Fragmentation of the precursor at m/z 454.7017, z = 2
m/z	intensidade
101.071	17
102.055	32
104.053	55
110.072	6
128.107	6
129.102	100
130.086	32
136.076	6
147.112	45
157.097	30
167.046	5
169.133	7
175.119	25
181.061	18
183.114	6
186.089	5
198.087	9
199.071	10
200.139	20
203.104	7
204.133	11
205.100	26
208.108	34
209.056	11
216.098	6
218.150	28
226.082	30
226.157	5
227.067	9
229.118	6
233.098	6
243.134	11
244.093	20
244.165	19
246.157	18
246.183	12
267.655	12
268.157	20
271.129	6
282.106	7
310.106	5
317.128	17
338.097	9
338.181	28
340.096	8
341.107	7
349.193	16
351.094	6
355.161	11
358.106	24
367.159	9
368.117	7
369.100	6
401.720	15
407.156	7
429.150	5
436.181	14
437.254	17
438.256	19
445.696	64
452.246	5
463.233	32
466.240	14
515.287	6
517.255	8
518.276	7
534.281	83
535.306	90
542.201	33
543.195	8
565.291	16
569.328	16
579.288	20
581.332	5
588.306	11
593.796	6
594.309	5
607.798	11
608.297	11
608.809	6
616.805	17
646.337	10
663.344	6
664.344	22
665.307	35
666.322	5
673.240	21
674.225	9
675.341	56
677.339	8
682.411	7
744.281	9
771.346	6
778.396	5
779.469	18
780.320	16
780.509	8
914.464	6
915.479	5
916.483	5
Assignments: 101.07 a1; 104.05 Imm-M; 129.10 y1-H2O; 130.09 y1-NH3; 147.11 y1; 200.14 y2-H2O; 216.10 a2; 218.15 y2; 226.08 b2-H2O; 227.07 b2-NH3; 244.09 b2; 317.13 internal MAN; 349.19 y3; 358.11 b3-NH3; 445.70 parent-H2O++; 463.23 y4; 542.20 b5-H2O; 665.31 y6; 673.24 b6-H2O; 674.23 b6-NH3; 744.28 b7-H2O
Leading candidate: QDMANMAK
Confidence: very high, 99%
Calculated monoisotopic mass: 907.3892 Da
Mass error: -0.4 ppm
Protein: Tetratricopeptide TPR_2 repeat protein (Amuc_1240, B2URI0)
Position in protein: 501-508
Neutral mass: 907.389 Da
Order not fixed by the main ion series: Q1-D2, M3-A4

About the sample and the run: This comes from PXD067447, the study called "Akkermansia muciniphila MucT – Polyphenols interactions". The material is from Akkermansia muciniphila ATCC BAA-835. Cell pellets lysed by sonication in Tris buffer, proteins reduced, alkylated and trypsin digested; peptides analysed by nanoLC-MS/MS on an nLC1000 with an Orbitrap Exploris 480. Recorded for this sample: strain: MucT (ATCC BAA-835); material: cells; medium: basal medium; treatment: vehicle control; time: 21 h. The enzyme used for digestion was trypsin. Mass spectrometer Orbitrap Exploris 480, fragmentation HCD.